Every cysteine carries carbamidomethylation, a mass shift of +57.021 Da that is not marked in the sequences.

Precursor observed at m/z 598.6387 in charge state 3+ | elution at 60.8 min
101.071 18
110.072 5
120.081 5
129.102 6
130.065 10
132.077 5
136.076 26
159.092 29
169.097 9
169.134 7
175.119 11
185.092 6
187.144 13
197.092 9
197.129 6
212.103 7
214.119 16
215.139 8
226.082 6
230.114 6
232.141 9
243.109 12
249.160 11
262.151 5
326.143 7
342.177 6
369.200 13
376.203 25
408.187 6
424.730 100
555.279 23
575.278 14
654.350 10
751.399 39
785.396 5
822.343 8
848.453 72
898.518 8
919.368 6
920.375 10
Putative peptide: VNQTLSSTDPPVWHGR, firm, 99%
Chemical formula: C78H120N24O25; Precursor error: +4.8 ppm; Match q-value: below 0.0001; Order taken from the database: V1-N2, T4-D9
Peaks accounted for: 101.07 (immonium Q) | 110.07 (immonium H) | 159.09 (immonium W) | 169.13 (internal PV-CO) | 175.12 (y1) | 187.14 (internal TL-CO) | 197.09 (b2-NH3) | 197.13 (internal PV) | 212.10 (internal QT-H2O) | 214.12 (b2) | 215.14 (internal TL) | 230.11 (internal QT) | 232.14 (y2) | 243.11 (internal NQ) | 342.18 (b3) | 369.20 (y3) | 376.20 (y6²⁺) | 424.73 (y7²⁺) | 555.28 (y4) | 654.35 (y5) | 751.40 (y6) | 848.45 (y7)

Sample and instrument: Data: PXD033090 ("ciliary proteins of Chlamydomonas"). The sample material stems from Chlamydomonas reinhardtii. The sample: strain: 21gr (CC-1690, mt+); genotype: wild type; material: cilia. Proteins were digested with trypsin. Note that the data were acquired on Q Exactive HF with HCD fragmentation.